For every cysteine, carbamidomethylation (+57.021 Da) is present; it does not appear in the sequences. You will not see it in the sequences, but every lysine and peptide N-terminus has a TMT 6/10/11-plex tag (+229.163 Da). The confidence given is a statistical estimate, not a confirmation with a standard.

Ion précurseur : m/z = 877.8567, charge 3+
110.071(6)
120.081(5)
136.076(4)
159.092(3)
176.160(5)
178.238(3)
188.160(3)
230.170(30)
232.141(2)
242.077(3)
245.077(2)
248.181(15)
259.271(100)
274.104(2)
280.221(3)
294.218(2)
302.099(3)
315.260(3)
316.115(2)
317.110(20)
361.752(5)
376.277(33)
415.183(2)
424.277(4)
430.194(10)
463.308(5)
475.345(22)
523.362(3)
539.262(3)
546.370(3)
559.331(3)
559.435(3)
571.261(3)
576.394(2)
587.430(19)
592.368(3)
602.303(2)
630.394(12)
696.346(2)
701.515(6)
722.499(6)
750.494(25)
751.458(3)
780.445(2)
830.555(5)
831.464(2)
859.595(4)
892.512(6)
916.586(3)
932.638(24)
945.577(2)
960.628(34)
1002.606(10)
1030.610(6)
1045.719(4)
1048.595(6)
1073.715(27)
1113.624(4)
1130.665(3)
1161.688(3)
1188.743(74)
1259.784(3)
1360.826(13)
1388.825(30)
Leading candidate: KYPLLN(deam)AEIQGDELIVK
Reliability: high
PTMs: deamidation on N6 | Molecular formula: C113[13C]12H206N23[15N]3O34 | Monoisotopic mass: 2630.5503 Da | Precursor error: -0.8 ppm | Bond coverage: 15 of 16 | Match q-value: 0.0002
Annotation:
| m/z | ion |
|---|---|
| 136.08 | Y immonium |
| 230.17 | whole tag |
| 245.08 | internal-DE |
| 294.22 | b1²⁺ |
| 302.10 | internal-GDE |
| 316.12 | internal-N(deam)AE |
| 376.28 | y1 |
| 415.18 | internal-GDEL |
| 424.28 | b3²⁺ |
| 475.35 | y2 |
| 559.44 | a1 |
| 587.43 | b1 |
| 630.39 | b7²⁺ |
| 701.52 | y4 |
| 722.50 | a2 |
| 750.49 | b2 |
| 751.46 | b9²⁺ |
| 830.56 | y5 |
| 892.51 | b12-H2O²⁺ |
| 932.64 | a4 |
| 945.58 | y6 |
| 960.63 | b4 |
| 1002.61 | y7 |
| 1045.72 | a5 |
| 1073.72 | b5 |
| 1130.67 | y8 |
| 1188.74 | b6 |
| 1259.78 | b7 |
| 1360.83 | a8 |
| 1388.83 | b8 |

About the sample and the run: This one is from Bacillus subtilis PY79. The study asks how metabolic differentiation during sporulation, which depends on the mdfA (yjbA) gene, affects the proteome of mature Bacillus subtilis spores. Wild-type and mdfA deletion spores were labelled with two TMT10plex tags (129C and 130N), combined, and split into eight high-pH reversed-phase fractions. Sample details: strain: PY79; material: mature spores; extract: high pH reversed-phase peptide fraction; fraction: 4. Protein digestion was performed with trypsin. Acquisition instrument: Orbitrap Fusion.